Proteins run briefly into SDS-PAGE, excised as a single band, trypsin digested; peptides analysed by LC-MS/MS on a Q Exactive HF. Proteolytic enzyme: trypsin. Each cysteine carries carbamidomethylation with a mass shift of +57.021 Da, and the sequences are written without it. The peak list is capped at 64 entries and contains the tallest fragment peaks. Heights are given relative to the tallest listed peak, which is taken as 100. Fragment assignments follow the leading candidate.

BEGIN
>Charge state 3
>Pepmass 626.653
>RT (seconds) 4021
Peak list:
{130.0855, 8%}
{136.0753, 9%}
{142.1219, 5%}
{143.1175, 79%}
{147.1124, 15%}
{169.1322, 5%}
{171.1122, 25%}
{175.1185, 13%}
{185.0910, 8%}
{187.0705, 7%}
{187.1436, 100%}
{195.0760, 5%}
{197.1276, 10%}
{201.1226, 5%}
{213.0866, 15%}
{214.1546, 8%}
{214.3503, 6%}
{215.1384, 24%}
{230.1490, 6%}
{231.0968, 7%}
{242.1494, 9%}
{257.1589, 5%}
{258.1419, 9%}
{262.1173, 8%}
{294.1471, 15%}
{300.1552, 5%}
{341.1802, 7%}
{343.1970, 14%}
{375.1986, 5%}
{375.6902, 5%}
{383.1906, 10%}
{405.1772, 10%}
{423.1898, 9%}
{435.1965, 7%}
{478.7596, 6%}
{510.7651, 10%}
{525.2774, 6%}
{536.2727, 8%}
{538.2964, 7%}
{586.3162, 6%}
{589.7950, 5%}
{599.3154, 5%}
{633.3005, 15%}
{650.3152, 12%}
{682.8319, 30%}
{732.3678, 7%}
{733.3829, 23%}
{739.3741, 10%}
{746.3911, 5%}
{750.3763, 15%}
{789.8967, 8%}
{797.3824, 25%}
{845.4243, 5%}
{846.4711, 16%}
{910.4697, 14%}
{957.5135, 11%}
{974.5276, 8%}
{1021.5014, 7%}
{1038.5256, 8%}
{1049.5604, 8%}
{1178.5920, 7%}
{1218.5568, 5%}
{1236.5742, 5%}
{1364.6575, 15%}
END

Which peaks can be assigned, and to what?
| m/z | ion |
|---|---|
| 147.1124 | y1 +K |
| 435.1965 | y3 +CQ |
| 633.3005 | y5 +PT |
| 746.3911 | y6 +L |
| 1049.5604 | y8 +FR |
| 525.2774 | y8++ |
| 1178.5920 | y9 +E |
| 589.7950 | y9++ |
| 1364.6575 | y11 +GE |
| 682.8319 | y11++ |
| 739.3741 | y12++ +I |
| 789.8967 | y13++ +T |
| 171.1122 | b2 +GL |
| 300.1552 | b3 +E |
| 130.0855 | y1-NH3 |
| 257.1589 | y2-H2O |
| 258.1419 | y2-NH3 |
| 383.1906 | b4-H2O |
| 143.1175 | a2 |

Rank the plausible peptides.
GLETIGEEFRLPTCQK (99%)

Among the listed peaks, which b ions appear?
b2 and b3.

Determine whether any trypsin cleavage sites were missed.
1, namely after R10.